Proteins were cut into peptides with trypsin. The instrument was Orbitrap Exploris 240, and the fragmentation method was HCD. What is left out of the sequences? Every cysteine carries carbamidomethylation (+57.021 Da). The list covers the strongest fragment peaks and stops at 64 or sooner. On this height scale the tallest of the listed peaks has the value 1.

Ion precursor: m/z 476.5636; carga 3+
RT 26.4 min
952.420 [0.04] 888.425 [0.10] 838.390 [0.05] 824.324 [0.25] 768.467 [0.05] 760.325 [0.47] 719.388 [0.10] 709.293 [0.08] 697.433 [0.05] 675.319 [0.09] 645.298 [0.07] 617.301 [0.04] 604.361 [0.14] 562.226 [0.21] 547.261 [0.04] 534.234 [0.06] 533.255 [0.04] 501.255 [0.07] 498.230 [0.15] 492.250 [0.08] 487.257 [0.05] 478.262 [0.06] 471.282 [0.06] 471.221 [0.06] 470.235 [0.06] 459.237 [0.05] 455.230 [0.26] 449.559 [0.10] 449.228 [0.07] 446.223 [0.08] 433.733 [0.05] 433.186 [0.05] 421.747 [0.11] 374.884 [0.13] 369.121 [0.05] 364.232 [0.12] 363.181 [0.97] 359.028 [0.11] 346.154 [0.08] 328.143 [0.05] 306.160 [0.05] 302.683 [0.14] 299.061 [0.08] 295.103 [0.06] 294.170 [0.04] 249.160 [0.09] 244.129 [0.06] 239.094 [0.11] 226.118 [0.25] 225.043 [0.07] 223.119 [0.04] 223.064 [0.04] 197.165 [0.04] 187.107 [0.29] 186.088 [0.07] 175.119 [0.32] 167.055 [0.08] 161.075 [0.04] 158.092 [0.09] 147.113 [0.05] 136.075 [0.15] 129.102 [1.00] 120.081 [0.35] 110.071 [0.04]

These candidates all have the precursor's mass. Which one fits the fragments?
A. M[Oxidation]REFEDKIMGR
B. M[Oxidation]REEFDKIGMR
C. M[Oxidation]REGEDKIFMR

Result: B, M[Oxidation]REEFDKIGMR. How many b and y ions does each candidate match? 10 for A, 13 for B and 3 for C.

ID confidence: firm
Peak labels: 120.081 is F immonium; 158.092 is y(1)-NH3; 175.119 is y(1); 294.170 is y(5)-NH3^2; 302.683 is y(5)^2; 306.160 is y(2); 346.154 is y(3)-NH3; 363.181 is y(3); 433.186 is b(3); 433.733 is y(7)^2; 455.230 is p-CH4SO^3; 459.237 is y(4)-NH3; 498.230 is b(4)-CH4SO; 533.255 is b(8)^2; 534.234 is a(4); 562.226 is b(4); 604.361 is y(5); 645.298 is b(5)-CH4SO; 709.293 is b(5); 719.388 is y(6); 760.325 is b(6)-CH4SO; 824.324 is b(6); 888.425 is b(7)-CH4SO; 952.420 is b(7)